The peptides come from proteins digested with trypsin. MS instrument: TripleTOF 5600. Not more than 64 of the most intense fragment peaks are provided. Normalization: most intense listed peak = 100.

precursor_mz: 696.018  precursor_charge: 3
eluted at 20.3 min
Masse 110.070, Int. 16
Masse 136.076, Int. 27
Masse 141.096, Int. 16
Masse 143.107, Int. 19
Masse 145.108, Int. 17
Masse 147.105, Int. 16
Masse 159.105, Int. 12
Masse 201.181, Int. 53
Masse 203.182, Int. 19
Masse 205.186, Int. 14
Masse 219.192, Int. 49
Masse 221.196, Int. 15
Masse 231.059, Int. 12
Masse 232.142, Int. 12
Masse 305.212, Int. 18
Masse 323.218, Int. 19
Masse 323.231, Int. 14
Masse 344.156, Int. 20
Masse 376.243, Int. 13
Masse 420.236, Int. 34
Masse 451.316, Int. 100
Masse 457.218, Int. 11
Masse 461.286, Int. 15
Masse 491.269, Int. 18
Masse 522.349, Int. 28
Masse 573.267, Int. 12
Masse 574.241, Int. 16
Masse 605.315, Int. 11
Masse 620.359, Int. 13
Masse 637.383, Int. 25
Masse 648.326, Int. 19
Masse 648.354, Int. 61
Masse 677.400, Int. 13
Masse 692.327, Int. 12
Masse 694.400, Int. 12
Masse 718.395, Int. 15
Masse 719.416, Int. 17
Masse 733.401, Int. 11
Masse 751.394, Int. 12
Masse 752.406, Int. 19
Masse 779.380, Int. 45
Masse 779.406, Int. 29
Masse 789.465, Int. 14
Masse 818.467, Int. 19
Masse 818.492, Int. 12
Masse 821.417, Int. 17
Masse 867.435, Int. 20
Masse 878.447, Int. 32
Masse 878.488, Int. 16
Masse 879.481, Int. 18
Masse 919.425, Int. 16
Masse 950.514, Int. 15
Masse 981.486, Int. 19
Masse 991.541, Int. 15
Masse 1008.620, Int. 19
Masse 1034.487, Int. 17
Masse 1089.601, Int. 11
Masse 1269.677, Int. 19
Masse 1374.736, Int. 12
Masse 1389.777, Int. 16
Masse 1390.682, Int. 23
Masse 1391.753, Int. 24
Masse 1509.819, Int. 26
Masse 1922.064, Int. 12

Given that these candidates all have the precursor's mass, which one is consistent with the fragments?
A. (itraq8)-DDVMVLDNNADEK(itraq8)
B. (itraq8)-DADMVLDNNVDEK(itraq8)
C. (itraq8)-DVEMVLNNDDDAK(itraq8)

C fits best. Matches among the b and y ions: 2 for A, 3 for B and 11 for C.

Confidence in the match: 0.99
Labelled peaks: whole tag 305.212; b1 420.236; y1 451.316; y2 522.349; a3 620.359; y3 637.383; b3 648.354; a4 751.394; y4 752.406; b4 779.380; y5 867.435; b5 878.447; y6 981.486; b6 991.541